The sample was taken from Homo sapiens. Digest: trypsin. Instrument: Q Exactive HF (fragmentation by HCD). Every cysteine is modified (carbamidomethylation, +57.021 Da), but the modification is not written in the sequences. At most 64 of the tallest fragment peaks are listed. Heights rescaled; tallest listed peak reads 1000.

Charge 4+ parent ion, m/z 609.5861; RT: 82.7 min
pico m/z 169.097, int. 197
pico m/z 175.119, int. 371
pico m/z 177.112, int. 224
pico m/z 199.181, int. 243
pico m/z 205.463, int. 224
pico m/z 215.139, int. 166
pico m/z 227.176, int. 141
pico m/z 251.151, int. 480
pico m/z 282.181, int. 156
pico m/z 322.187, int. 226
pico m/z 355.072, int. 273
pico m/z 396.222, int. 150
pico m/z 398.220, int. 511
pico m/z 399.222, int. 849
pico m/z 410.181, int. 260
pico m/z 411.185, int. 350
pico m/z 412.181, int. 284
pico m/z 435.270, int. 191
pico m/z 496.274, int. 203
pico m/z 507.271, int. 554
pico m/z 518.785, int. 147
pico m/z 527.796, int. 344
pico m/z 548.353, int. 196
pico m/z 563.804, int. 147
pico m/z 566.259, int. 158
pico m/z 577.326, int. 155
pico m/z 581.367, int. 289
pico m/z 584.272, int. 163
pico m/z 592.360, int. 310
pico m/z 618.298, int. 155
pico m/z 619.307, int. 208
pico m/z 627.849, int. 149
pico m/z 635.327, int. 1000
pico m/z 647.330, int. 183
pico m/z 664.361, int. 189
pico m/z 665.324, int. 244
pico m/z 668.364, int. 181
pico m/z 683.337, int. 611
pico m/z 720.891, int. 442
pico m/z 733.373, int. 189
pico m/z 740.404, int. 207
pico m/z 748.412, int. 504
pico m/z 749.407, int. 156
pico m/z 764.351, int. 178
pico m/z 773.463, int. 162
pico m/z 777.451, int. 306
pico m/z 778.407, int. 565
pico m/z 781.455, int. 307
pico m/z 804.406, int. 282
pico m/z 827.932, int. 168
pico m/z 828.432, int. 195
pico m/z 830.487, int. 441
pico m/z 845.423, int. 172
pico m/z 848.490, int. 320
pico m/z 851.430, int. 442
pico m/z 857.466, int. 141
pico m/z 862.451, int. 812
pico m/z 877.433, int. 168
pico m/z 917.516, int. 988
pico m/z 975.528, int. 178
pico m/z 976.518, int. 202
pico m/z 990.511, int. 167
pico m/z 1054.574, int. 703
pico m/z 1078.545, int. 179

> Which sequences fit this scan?
IKIPNSGAVDWTVHSGPQLLFR, 0.99

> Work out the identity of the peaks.
917.516 [y8]; 1054.574 [y9]; 778.407 [y13²⁺]; 720.891 [y12²⁺]; 830.487 [y7]; 175.119 [y1]; 527.796 [y9²⁺]; 781.455 [b8]; 322.187 [y2]; 548.353 [y4]; 828.432 [y14²⁺ isotope]; 435.270 [y3]; 827.932 [y14²⁺]; 773.463 [y6]; 577.326 [y10²⁺]; 396.222 [internal GPQL]; 627.849 [y11²⁺]; 518.785 [y9-H2O²⁺]

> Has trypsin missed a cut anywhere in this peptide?
Uncut after K2; total 1.